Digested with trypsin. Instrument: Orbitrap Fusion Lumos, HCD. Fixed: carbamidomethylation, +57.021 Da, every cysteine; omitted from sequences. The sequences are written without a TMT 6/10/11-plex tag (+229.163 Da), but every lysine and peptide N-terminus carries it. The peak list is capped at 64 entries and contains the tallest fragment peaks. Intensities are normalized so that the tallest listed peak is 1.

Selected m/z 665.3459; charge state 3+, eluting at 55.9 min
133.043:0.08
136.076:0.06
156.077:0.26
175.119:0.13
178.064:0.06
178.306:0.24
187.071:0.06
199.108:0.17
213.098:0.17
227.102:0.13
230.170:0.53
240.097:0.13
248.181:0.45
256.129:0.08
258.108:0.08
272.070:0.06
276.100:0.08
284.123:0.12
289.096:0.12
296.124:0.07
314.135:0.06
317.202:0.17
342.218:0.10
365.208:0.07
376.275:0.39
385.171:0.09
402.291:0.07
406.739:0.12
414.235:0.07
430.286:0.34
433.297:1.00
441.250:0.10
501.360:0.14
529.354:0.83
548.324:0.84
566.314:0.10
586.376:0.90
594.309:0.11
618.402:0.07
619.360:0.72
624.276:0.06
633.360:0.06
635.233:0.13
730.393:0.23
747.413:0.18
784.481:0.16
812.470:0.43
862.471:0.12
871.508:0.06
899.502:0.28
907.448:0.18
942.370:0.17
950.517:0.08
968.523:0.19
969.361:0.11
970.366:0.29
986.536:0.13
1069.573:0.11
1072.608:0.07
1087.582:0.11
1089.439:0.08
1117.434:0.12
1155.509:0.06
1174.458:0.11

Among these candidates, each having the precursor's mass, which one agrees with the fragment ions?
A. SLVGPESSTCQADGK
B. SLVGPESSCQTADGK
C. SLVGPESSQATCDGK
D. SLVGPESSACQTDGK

Choice A (SLVGPESSTCQADGK). Count the b and y ions that match: 14 for A, 11 for B, 10 for C and 10 for D.

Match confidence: almost certain, 99%
Peak labels: y1 (376.275), y2 (433.297), y3 (548.324), y4 (619.360), y5 (747.413), y6 (907.448), b1 (317.202), b2 (430.286), b3 (529.354), b4 (586.376), b6 (812.470), b7 (899.502), b8 (986.536), b9 (1087.582), y5-NH3 (730.393), y5-H2O 2+ (365.208), b8-H2O (968.523), b9-H2O (1069.573), a2 (402.291), a3 (501.360), a6 (784.481), a7 (871.508), int(AD) (187.071), int(PE-CO) (199.108), int(PE) (227.102), int(GPE) (284.123), int(CQ) (289.096), int(PES-H2O) (296.124), int(PES) (314.135), C(cam) immonium (133.043), cleaved tag (230.170)